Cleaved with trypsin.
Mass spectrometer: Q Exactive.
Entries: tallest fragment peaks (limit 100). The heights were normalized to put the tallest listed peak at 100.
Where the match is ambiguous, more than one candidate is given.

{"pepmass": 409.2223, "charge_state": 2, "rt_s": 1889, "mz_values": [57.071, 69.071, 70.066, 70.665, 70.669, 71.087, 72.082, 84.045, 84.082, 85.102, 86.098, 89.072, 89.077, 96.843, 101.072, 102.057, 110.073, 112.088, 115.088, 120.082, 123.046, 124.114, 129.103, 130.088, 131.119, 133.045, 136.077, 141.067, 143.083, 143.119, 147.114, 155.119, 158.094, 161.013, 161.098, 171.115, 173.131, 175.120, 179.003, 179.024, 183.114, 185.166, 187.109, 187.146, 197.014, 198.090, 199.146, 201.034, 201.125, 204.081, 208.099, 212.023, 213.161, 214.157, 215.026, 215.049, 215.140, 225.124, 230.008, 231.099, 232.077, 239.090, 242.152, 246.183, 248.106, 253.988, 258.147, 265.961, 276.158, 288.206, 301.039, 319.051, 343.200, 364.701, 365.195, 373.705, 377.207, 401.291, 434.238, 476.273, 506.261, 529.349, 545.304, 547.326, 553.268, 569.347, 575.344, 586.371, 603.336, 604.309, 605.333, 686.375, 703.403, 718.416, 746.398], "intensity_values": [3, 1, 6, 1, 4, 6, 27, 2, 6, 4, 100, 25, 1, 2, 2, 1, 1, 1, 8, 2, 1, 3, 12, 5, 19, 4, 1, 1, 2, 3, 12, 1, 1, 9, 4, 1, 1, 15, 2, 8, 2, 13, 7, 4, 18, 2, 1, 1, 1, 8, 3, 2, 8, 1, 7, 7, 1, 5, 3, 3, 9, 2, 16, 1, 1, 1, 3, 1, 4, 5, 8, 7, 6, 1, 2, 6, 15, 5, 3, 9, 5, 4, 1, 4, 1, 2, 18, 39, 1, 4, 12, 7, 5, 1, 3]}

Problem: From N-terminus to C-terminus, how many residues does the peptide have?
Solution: Length: 7 residues.

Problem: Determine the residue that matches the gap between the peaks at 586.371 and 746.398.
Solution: The step is 160.027; cysteine (C) with carbamidomethylation has residue mass 160.031 and matches it.

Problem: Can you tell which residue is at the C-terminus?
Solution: That is arginine (R).

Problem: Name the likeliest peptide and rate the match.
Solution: AC(cam)GQLLR (confident, 99%)

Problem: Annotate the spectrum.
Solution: 175.120 y1 | 288.206 y2 | 401.291 y3 | 529.349 y4 | 586.371 y5 | 746.398 y6 | 373.705 y6 2+ | 232.077 b2 | 158.094 y1-NH3 | 569.347 y5-NH3 | 365.195 y6-NH3 2+ | 204.081 a2 | 84.045 imm Q-NH3 | 86.098 imm L/I | 101.072 imm Q | 112.088 imm R-NH3 | 133.045 imm C(cam)
Probably mixed in: LQVVTEK, 2+, precursor 408.75. Ions: 147.114 y1 | 242.152 b2 | 276.158 y2 | 377.207 y3 | 476.273 y4 | 575.344 y5 | 703.403 y6